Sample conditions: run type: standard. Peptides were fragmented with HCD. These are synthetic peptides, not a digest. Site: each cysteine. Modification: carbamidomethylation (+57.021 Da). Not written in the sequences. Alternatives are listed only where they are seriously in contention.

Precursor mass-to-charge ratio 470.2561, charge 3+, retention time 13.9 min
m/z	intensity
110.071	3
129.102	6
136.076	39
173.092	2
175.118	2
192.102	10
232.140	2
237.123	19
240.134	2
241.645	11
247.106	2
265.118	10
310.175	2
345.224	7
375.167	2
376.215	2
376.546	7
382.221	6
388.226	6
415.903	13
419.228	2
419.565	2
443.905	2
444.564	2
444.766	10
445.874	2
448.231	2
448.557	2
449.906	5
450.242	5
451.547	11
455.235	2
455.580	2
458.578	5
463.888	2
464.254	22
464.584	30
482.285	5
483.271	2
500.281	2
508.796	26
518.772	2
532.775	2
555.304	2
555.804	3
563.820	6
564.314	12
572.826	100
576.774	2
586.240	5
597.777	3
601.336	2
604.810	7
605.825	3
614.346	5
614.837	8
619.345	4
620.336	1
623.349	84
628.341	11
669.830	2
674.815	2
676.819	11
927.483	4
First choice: YTQQLRHHLGR
Chance of being right: 0.99
PTMs: none
Molecular formula: C61H97N23O16
Monoisotopic mass: 1407.7484 Da
Precursor error: -1.3 ppm
Intensity explained: 76%
Cleavages seen: 10 of 10
Observed mass: 1407.746 Da
Residues the ladder does not order: none
Annotation: Imm-H = 110.071, Imm-Y = 136.076, y1 = 175.118, y2 = 232.140, a2 = 237.123, y4++ = 241.645, b2-H2O = 247.106, b2 = 265.118, y5++ = 310.175, y3 = 345.224, b3-H2O = 375.167, y9+++ = 382.221, y6++ = 388.226, y10+++ = 415.903, y7++ = 444.766, b7-H2O++ = 455.235, precursor-H2O+++ = 464.254, precursor-NH3+++ = 464.584, y4 = 482.285, y8-NH3++ = 500.281, y8++ = 508.796, b8++ = 532.775, y9-NH3++ = 564.314, y9++ = 572.826, y10-H2O++ = 614.346, y10-NH3++ = 614.837, y5 = 619.345, y10++ = 623.349, b7 = 927.483